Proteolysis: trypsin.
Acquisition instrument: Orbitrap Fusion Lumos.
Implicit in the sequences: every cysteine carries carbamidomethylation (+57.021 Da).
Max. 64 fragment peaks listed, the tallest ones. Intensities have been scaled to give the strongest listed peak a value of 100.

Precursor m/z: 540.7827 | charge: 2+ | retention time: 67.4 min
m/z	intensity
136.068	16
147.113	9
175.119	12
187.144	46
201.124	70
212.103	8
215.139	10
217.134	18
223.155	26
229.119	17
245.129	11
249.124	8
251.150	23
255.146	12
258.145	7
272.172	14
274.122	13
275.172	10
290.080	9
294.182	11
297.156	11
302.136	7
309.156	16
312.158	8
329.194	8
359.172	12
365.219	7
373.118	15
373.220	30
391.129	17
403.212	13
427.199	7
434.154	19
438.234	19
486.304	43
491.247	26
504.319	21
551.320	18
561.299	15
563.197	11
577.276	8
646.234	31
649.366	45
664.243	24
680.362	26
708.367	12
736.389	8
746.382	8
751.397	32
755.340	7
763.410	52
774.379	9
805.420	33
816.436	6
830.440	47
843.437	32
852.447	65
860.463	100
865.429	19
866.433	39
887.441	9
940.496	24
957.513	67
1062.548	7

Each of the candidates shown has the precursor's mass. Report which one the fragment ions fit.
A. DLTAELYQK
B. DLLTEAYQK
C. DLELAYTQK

Answer: A
Count the b and y ions that match: 8 for A, 5 for B and 4 for C.

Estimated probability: 0.99
Annotation:
147.11,y1
201.12,a2
229.12,b2
258.15,y2-NH3
275.17,y2
302.14,int TAE
312.16,b3-H2O
438.23,y3
551.32,y4
680.36,y5
751.40,y6
852.45,y7
Likely interfering peptide: CLCETPPNYLTPR (3+, m/z 540.92): y1 175.12, y2 272.17, b2 274.12, y3 373.22, b3 434.15, y4 486.30, b4 563.20, y5 649.37, b5 664.24, y6 763.41, y7 860.46, y8 957.51